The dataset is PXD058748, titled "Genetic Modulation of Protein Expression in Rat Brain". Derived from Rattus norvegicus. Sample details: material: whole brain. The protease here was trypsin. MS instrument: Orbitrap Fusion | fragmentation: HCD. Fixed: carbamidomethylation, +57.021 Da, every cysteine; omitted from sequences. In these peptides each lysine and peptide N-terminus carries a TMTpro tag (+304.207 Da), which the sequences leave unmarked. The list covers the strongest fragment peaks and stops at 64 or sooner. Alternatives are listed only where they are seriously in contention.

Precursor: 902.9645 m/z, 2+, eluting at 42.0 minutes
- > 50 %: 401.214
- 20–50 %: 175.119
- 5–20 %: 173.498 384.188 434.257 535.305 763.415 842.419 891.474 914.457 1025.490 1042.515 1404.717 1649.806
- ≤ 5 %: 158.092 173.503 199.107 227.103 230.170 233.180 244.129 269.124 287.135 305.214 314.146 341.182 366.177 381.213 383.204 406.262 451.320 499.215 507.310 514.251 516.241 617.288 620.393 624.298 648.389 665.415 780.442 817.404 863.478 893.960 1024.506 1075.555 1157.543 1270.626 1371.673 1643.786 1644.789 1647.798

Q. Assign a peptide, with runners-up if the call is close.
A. ETLDQPSLTDPER
Confidence in the match: firm, 99%

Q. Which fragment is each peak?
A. 175.119 = y1 +R | 401.214 = y3 +PE | 516.241 = y4 +D | 617.288 = y5 +T | 817.404 = y7 +SL | 914.457 = y8 +P | 1042.515 = y9 +Q | 1157.543 = y10 +D | 1270.626 = y11 +L | 1371.673 = y12 +T | 434.257 = b1 +E | 535.305 = b2 +T | 648.389 = b3 +L | 763.415 = b4 +D | 891.474 = b5 +Q | 1075.555 = b7 +PS | 1404.717 = b10 +LTD | 158.092 = y1-NH3 | 287.135 = y2-NH3 | 383.204 = y3-H2O | 384.188 = y3-NH3 | 499.215 = y4-NH3 | 1024.506 = y9-H2O | 1025.490 = y9-NH3 | 406.262 = a1 | 507.310 = a2 | 620.393 = a3 | 863.478 = a5 | 893.960 = p-H2O(2+) | 199.107 = int PE-CO | 227.103 = int PE | 514.251 = int PSLTD | 305.214 = intact tag

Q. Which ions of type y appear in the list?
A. y1, y3, y4, y5, y7, y8, y9, y10, y11 and y12.

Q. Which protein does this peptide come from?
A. Transmembrane protein 143 (Tmem143, D3ZSD8), residues 131 to 143.